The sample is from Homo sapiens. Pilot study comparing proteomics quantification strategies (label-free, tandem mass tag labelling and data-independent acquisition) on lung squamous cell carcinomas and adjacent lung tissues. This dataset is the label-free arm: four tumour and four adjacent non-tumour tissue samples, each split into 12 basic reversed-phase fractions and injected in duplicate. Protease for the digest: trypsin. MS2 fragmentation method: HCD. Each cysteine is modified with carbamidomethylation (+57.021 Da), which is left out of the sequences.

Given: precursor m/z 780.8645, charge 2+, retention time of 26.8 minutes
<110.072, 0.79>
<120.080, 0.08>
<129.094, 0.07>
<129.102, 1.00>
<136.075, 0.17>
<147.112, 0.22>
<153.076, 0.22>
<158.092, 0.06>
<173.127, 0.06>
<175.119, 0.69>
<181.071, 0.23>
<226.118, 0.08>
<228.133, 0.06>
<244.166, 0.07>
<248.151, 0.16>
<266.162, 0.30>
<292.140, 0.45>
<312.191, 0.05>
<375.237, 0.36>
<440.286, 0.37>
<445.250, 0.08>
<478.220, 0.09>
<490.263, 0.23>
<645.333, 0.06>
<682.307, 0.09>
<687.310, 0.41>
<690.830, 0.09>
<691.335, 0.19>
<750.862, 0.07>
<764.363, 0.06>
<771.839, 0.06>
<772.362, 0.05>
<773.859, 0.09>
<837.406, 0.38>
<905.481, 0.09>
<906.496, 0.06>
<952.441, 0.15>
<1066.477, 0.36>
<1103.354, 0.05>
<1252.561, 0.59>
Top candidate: [Carbamyl]-HKWNDFAEDSLR - 0.99
Modified residues: carbamylation on the N-terminus
Calculated mass: 1559.7117 Da
Precursor error: +1.8 ppm
Share of listed intensity explained: 56%
Cleavages seen: 8 of 11
Neutral mass: 1559.714 Da
Ions assigned:
<110.072, 0.79> Imm-H
<120.080, 0.08> Imm-F
<129.094, 0.07> unassigned
<129.102, 1.00> unassigned
<136.075, 0.17> unassigned
<147.112, 0.22> unassigned
<153.076, 0.22> a1
<158.092, 0.06> y1-NH3
<173.127, 0.06> unassigned
<175.119, 0.69> y1
<181.071, 0.23> b1
<226.118, 0.08> unassigned
<228.133, 0.06> unassigned
<244.166, 0.07> unassigned
<248.151, 0.16> unassigned
<266.162, 0.30> unassigned
<292.140, 0.45> b2-NH3
<312.191, 0.05> unassigned
<375.237, 0.36> y3
<440.286, 0.37> unassigned
<445.250, 0.08> unassigned
<478.220, 0.09> b3-NH3
<490.263, 0.23> y4
<645.333, 0.06> unassigned
<682.307, 0.09> y11-NH3²⁺
<687.310, 0.41> unassigned
<690.830, 0.09> y11²⁺
<691.335, 0.19> unassigned
<750.862, 0.07> unassigned
<764.363, 0.06> unassigned
<771.839, 0.06> unassigned
<772.362, 0.05> parent-NH3²⁺
<773.859, 0.09> unassigned
<837.406, 0.38> y7
<905.481, 0.09> unassigned
<906.496, 0.06> unassigned
<952.441, 0.15> y8
<1066.477, 0.36> y9
<1103.354, 0.05> unassigned
<1252.561, 0.59> y10